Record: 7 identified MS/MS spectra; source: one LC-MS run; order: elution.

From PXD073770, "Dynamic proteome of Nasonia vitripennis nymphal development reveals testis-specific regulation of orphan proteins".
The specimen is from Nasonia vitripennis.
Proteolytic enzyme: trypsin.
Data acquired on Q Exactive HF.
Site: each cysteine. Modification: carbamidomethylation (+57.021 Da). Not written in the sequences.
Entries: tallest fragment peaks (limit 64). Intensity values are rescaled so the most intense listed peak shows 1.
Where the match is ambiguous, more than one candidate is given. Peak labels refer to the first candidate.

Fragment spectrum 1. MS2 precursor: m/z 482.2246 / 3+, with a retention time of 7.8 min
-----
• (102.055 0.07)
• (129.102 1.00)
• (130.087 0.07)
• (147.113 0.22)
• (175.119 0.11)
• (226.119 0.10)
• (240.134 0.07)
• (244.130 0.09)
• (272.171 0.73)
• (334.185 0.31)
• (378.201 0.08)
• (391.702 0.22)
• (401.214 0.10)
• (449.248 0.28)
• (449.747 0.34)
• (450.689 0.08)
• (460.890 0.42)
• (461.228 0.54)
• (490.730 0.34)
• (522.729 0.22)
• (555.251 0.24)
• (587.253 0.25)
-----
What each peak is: 175.119 (y1 +R), 272.171 (y2 +P), 401.214 (y3 +E), 334.185 (b6²⁺), 391.702 (b7²⁺ +D), 522.729 (b9²⁺ +M[+15.9949]D), 587.253 (b10²⁺ +E), 460.890 (precursor-CH4SO³⁺), 240.134 (int. PAA), 102.055 (Imm-E), 461.228 (precursor-CH4SO³⁺ iso1)
Best candidate: RRPAADDM[+15.9949]DEPR - 0.90
Molecular formula: C56H93N21O22S | Monoisotopic mass: 1443.6525 Da

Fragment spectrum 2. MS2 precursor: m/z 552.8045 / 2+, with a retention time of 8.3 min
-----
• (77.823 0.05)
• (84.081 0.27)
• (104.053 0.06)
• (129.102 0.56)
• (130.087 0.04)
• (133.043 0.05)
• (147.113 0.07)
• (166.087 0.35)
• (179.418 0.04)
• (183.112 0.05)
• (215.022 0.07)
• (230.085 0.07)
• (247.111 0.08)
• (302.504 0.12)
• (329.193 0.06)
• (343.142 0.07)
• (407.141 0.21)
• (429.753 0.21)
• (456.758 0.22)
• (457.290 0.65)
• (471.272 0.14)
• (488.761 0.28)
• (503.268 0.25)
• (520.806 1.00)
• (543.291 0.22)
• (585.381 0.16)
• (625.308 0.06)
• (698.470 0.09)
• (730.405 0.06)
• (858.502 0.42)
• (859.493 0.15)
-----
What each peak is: 147.113 (y1 +K), 457.290 (y4 +PGR), 585.381 (y5 +K), 698.470 (y6 +L), 858.502 (y7 +C), 429.753 (y7²⁺), 503.268 (y8²⁺ +M[+15.9949]), 247.111 (b2 +VM[+15.9949]), 407.141 (b3 +C), 129.102 (y1-H2O), 130.087 (y1-NH3), 471.272 (y8-CH4SO²⁺), 183.112 (b2-CH4SO), 343.142 (b3-CH4SO), 520.806 (precursor-CH4SO²⁺), 84.081 (Imm-K-NH3), 104.053 (Imm-M), 133.043 (Imm-C(cam))
Best candidate: VM[+15.9949]CLKPGRK - 0.99
Molecular formula: C46H85N15O12S2 | Monoisotopic mass: 1103.5944 Da | Source protein: Large ribosomal subunit protein uL13 (100118263, A0A7M7LRT6) | Position in protein: 128-136

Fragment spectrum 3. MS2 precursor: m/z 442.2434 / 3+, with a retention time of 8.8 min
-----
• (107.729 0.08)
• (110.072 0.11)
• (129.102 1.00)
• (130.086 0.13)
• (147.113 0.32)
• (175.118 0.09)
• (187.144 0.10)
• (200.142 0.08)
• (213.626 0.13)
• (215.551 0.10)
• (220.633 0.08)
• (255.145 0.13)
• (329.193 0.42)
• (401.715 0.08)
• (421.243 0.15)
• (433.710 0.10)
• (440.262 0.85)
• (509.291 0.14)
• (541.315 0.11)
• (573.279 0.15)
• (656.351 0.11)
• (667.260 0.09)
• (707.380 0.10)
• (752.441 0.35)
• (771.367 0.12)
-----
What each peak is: 175.118 (y1 +R), 440.262 (y4 +PAP), 220.633 (y4²⁺), 752.441 (y7 +PSK), 329.193 (b3 +RTA), 213.626 (b4²⁺ +P), 573.279 (b5 +M[+15.9949]), 255.145 (y2-NH3)
Best candidate: RTAPM[+15.9949]PSKPAPR - 0.90
Molecular formula: C56H97N19O16S | Monoisotopic mass: 1323.7081 Da | Source protein: Microtubule-associated protein RP/EB family member 1 (100116194, A0A7M7HB47) | Position in protein: 152-163

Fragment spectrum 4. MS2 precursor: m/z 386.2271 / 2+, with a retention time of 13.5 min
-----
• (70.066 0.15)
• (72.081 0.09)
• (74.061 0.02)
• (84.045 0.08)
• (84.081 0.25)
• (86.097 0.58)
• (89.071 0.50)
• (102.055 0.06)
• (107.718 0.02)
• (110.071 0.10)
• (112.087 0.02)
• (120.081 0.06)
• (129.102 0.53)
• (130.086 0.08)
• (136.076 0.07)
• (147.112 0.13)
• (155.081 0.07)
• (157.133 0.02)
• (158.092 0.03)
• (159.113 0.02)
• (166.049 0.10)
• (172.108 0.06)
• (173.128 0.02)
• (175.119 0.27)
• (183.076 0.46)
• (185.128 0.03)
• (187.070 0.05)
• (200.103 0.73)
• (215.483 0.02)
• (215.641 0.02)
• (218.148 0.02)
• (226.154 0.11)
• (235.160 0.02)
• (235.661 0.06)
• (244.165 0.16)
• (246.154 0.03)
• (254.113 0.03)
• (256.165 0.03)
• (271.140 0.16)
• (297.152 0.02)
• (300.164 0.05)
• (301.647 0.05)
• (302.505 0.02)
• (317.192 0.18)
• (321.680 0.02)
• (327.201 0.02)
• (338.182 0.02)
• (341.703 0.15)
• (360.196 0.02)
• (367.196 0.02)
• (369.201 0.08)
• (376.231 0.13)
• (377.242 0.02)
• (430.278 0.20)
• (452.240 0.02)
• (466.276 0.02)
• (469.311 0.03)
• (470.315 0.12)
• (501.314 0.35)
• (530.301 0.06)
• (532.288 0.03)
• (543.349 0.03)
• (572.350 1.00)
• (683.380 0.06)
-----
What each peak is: 175.119 (y1 +R), 246.154 (y2 +A), 317.192 (y3 +A), 430.278 (y4 +I), 215.641 (y4²⁺), 501.314 (y5 +A), 572.350 (y6 +A), 200.103 (b2 +AQ), 271.140 (b3 +A), 158.092 (y1-NH3), 300.164 (y3-NH3), 683.380 (y7-NH3), 183.076 (b2-NH3), 254.113 (b3-NH3), 172.108 (a2), 157.133 (int. AI-CO), 185.128 (int. AI), 256.165 (int. AAI), 327.201 (int. AAIA), 84.045 (Imm-Q-NH3), 86.097 (Imm-L/I), 112.087 (Imm-R-NH3)
Best candidate: AQAAIAAR - 0.99
Molecular formula: C32H58N12O10 | Monoisotopic mass: 770.4399 Da | Source protein: Malate dehydrogenase (100119291, A0A7M7G6L7) | Position in protein: 163-170

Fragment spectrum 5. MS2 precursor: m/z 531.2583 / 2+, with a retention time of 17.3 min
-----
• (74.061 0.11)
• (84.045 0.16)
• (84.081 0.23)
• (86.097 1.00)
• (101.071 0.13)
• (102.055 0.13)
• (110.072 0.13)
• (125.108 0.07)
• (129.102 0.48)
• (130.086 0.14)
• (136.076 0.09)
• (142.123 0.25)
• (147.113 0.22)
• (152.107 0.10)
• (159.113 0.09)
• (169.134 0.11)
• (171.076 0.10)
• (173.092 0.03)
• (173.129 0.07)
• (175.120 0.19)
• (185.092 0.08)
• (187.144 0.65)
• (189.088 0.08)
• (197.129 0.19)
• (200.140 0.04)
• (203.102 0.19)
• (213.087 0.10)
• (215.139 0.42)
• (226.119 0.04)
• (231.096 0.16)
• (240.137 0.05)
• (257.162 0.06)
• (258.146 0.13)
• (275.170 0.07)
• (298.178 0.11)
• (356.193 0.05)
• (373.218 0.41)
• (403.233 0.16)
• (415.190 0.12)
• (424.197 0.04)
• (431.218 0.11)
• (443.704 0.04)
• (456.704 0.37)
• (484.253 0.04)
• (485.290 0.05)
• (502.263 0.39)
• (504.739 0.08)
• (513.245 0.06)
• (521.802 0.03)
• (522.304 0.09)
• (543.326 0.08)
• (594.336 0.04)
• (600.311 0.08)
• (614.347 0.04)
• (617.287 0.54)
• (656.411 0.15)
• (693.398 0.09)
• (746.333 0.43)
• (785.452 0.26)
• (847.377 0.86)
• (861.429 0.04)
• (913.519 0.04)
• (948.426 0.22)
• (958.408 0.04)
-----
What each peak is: 175.120 (y1 +R), 373.218 (y3 +PT), 502.263 (y4 +E), 617.287 (y5 +D), 746.333 (y6 +E), 847.377 (y7 +T), 424.197 (y7²⁺), 948.426 (y8 +T), 215.139 (b2 +LT), 356.193 (y3-NH3), 484.253 (y4-H2O), 415.190 (y7-H2O²⁺), 197.129 (b2-H2O), 298.178 (b3-H2O), 187.144 (a2), 185.092 (int. TT-H2O), 203.102 (int. TT), 213.087 (int. TE-H2O), 231.096 (int. TE), 74.061 (Imm-T), 84.045 (Imm-E-H2O), 86.097 (Imm-L/I), 102.055 (Imm-E)
Best candidate: LTTEDEPTR - 0.99
Molecular formula: C43H72N12O19 | Monoisotopic mass: 1060.5037 Da | Source protein: Importin N-terminal domain-containing protein (A0A7M7GBH0) | Position in protein: 57-65

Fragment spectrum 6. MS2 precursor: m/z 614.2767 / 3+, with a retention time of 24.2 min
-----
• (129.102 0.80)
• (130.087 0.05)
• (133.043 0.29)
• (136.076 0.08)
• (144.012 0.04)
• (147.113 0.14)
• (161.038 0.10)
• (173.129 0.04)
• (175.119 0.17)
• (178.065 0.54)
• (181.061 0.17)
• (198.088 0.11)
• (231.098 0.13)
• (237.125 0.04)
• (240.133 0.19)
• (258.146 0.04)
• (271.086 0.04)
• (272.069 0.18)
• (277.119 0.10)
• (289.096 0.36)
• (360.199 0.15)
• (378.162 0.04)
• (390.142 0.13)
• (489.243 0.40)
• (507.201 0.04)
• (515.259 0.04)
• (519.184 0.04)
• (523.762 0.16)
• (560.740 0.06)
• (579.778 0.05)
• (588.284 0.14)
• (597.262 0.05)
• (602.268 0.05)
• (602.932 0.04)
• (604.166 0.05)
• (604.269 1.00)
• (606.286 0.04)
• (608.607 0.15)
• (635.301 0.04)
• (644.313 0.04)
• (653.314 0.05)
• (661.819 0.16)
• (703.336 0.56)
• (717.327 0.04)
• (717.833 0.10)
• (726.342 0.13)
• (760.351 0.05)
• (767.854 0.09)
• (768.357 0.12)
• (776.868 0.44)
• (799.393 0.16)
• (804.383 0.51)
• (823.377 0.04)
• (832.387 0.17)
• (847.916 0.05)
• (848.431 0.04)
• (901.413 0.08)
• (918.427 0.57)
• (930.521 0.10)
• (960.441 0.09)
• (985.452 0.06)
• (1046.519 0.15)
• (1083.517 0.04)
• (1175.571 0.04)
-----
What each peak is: 175.119 (y1 +R), 360.199 (y3 +NA), 489.243 (y4 +E), 604.269 (y5 +D), 703.336 (y6 +V), 804.383 (y7 +T), 918.427 (y8 +N), 1046.519 (y9 +K), 523.762 (y9²⁺), 1175.571 (y10 +E), 588.284 (y10²⁺), 661.819 (y11²⁺ +F), 726.342 (y12²⁺ +E), 776.868 (y13²⁺ +T), 289.096 (b2 +CQ), 390.142 (b3 +T), 519.184 (b4 +E), 901.413 (y8-NH3), 515.259 (y9-NH3²⁺), 579.778 (y10-NH3²⁺), 653.314 (y11-NH3²⁺), 717.327 (y12-H2O²⁺), 717.833 (y12-NH3²⁺), 767.854 (y13-H2O²⁺), 768.357 (y13-NH3²⁺), 832.387 (y14-NH3²⁺), 271.086 (b2-H2O), 272.069 (b2-NH3), 560.740 (b9-H2O²⁺), 133.043 (a1), 608.607 (precursor-NH3³⁺), 231.098 (int. TE), 240.133 (int. EK-H2O), 258.146 (int. EK), 277.119 (int. EF)
Best candidate: CQTEFEKNTVDENAR - 0.99
Molecular formula: C74H117N23O30S | Monoisotopic mass: 1839.8057 Da | Source protein: Eukaryotic translation initiation factor 4 gamma 3-like (A0A7M6UG08) | Position in protein: 423-437

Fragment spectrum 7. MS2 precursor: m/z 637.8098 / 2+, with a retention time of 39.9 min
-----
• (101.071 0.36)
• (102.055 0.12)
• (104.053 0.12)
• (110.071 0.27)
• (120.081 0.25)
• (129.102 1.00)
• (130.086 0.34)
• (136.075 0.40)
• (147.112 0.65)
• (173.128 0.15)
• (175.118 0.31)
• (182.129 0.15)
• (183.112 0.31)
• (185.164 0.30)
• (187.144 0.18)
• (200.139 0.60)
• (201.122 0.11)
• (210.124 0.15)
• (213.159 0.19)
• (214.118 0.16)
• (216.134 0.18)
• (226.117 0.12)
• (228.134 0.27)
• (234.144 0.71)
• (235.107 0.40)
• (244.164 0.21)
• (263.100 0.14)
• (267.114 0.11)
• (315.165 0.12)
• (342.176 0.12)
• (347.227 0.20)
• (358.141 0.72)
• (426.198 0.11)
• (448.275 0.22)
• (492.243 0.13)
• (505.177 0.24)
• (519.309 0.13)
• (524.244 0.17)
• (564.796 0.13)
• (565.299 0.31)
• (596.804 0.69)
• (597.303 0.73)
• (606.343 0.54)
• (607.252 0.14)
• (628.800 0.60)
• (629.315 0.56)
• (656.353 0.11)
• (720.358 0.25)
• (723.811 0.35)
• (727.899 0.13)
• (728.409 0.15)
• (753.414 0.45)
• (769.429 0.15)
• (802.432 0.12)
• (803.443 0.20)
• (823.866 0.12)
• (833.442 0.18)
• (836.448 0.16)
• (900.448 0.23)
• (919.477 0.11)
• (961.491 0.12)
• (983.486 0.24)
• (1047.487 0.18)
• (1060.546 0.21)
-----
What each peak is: 147.112 (y1 +K), 234.144 (y2 +S), 347.227 (y3 +L), 448.275 (y4 +T), 519.309 (y5 +A), 606.343 (y6 +S), 753.414 (y7 +F), 900.448 (y8 +M[+15.9949]), 1047.487 (y9 +M[+15.9949]), 524.244 (y9²⁺), 228.134 (b2 +QV), 129.102 (y1-H2O), 130.086 (y1-NH3), 216.134 (y2-H2O), 836.448 (y8-CH4SO), 983.486 (y9-CH4SO), 492.243 (y9-CH4SO²⁺), 210.124 (b2-H2O), 358.141 (b3-NH3), 505.177 (b4-NH3), 101.071 (a1), 200.139 (a2), 628.800 (precursor-H2O²⁺), 173.128 (int. LS-CO), 183.112 (int. LS-H2O), 201.122 (int. LS), 235.107 (int. FS), 104.053 (Imm-M), 120.081 (Imm-F)
Best candidate: QVM[+15.9949]M[+15.9949]FSATLSK - 0.99
Molecular formula: C54H91N13O18S2 | Monoisotopic mass: 1273.6046 Da